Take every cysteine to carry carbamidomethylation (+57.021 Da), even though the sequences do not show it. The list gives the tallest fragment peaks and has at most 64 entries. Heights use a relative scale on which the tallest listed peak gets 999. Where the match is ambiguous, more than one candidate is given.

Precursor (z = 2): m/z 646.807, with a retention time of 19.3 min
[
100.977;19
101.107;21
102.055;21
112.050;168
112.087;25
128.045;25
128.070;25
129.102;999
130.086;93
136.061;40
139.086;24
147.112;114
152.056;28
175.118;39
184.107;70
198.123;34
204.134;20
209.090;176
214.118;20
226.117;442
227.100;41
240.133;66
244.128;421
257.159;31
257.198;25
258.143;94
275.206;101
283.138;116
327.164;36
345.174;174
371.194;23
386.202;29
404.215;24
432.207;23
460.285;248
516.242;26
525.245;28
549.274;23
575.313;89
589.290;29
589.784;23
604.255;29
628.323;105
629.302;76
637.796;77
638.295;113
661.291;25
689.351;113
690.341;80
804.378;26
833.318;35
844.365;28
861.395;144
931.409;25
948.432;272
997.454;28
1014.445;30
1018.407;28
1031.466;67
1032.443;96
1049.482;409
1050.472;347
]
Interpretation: DKTSGDNDGQKK
Confidence in the match: secure, 99%
Modifications: none
Molecular formula: C50H85N17O23
Calculated monoisotopic mass: 1291.6004 Da
Intensity explained: 71%
Bond coverage: 10 of 11
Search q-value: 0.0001
Protein: Calmodulin regulator protein PCP4 (Pcp4, P63055)
Labelled peaks:
[
100.977;19 <?>
101.107;21 <imm K>
102.055;21 <?>
112.050;168 <?>
112.087;25 <?>
128.045;25 <?>
128.070;25 <?>
129.102;999 <y1-H2O>
130.086;93 <y1-NH3>
136.061;40 <?>
139.086;24 <?>
147.112;114 <y1>
152.056;28 <?>
175.118;39 <?>
184.107;70 <?>
198.123;34 <?>
204.134;20 <?>
209.090;176 <?>
214.118;20 <?>
226.117;442 <b2-H2O>
227.100;41 <b2-NH3>
240.133;66 <?>
244.128;421 <b2>
257.159;31 <internal-QK>
257.198;25 <y2-H2O>
258.143;94 <?>
275.206;101 <y2>
283.138;116 <?>
327.164;36 <b3-H2O>
345.174;174 <b3>
371.194;23 <?>
386.202;29 <?>
404.215;24 <?>
432.207;23 <b4>
460.285;248 <y4>
516.242;26 <y10-H2O 2+>
525.245;28 <y10 2+>
549.274;23 <?>
575.313;89 <y5>
589.290;29 <y11 2+>
589.784;23 <?>
604.255;29 <b6>
628.323;105 <?>
629.302;76 <?>
637.796;77 <prec-H2O 2+>
638.295;113 <prec-NH3 2+>
661.291;25 <?>
689.351;113 <y6>
690.341;80 <?>
804.378;26 <y7>
833.318;35 <b8>
844.365;28 <y8-NH3>
861.395;144 <y8>
931.409;25 <y9-NH3>
948.432;272 <y9>
997.454;28 <?>
1014.445;30 <?>
1018.407;28 <b10>
1031.466;67 <y10-H2O>
1032.443;96 <y10-NH3>
1049.482;409 <y10>
1050.472;347 <?>
]

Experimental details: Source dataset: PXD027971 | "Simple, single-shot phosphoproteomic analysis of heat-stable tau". The study covers Macaca mulatta and Rattus norvegicus. Proteins were subjected to digestion with trypsin. Tandem mass spectra were obtained on Q Exactive.